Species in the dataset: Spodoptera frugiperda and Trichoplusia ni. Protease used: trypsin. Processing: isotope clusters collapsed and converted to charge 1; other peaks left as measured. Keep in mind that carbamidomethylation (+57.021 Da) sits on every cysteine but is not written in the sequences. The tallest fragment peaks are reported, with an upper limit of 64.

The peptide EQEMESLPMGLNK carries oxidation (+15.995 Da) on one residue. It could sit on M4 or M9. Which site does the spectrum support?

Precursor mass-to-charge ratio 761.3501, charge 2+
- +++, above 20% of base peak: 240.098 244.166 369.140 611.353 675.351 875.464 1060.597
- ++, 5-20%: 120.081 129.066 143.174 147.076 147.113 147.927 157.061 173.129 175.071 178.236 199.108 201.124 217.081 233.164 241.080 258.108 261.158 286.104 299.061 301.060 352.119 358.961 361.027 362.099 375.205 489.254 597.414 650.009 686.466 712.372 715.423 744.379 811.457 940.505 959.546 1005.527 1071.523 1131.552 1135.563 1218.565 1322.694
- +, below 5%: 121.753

Assigned site M9: EQEMESLPM[+15.9949]GLNK. For y6 at 675.351 and y8 at 875.464, M9 gives a match and placement on M4 gives none.

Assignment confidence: 99%
What each peak is:
mz,ion
147.113,y1
261.158,y2
675.351,y6
875.464,y8
1135.563,y10
258.108,b2
611.353,y6-64
940.505,y9-64
240.098,b2-18
241.080,b2-17
369.140,b3-18
173.129,SL-28 internal
201.124,SL internal
217.081,ES internal